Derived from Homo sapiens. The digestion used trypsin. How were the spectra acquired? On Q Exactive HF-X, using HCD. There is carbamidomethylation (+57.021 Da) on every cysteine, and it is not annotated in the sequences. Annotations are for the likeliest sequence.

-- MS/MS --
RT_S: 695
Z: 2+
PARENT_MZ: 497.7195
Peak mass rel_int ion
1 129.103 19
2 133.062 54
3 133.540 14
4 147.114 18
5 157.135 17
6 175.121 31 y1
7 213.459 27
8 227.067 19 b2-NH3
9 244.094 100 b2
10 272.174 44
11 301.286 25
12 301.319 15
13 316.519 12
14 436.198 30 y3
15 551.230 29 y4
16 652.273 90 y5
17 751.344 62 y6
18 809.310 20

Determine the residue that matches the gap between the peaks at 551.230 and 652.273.
The spacing comes out at 101.043. That corresponds to threonine (T), residue mass 101.048.

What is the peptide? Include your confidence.
DQVTDTCR
Certainty: 0.99
Runners-up: none

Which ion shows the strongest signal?
m/z 244.094 is labelled b2, which refers to the first 2 residues (DQ), charge 1+.

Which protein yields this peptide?
Carbohydrate sulfotransferase 11 (CHST11, Q9NPF2), residues 83 to 90.

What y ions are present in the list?
y1, y3, y4, y5 and y6.

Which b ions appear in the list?
b2.